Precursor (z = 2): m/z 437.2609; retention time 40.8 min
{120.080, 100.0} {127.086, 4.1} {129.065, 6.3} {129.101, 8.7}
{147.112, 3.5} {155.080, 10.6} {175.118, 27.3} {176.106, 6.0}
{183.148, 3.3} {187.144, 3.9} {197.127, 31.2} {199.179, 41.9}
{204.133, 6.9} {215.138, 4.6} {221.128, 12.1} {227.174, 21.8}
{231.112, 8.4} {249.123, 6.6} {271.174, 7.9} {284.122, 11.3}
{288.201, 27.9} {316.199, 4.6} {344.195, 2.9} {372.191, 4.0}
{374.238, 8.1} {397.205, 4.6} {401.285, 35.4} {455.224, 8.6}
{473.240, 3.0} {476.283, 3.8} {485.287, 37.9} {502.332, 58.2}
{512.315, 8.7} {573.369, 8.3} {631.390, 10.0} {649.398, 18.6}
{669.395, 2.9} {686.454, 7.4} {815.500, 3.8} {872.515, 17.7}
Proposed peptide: (-18.01)-EIFTILR (70%) or anything else (30%)
What each peak is: 175.118 y1+, 288.201 y2+, 401.285 y3+, 502.332 y4+, 649.398 y5+, 372.191 b3+, 473.240 b4+, 271.174 y2-NH3+, 631.390 y5-H2O+, 316.199 y5-H2O++, 455.224 b4-H2O+, 197.127 a2+, 344.195 a3+, 187.144 int. TI-CO, 199.179 int. IL-CO, 215.138 int. TI, 221.128 int. FT-CO, 227.174 int. IL, 231.112 int. FT-H2O, 249.123 int. FT, 120.080 immonium F

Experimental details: The protein sample was treated with trypsin for digestion. Instrument = Orbitrap Exploris 480; fragmentation = HCD.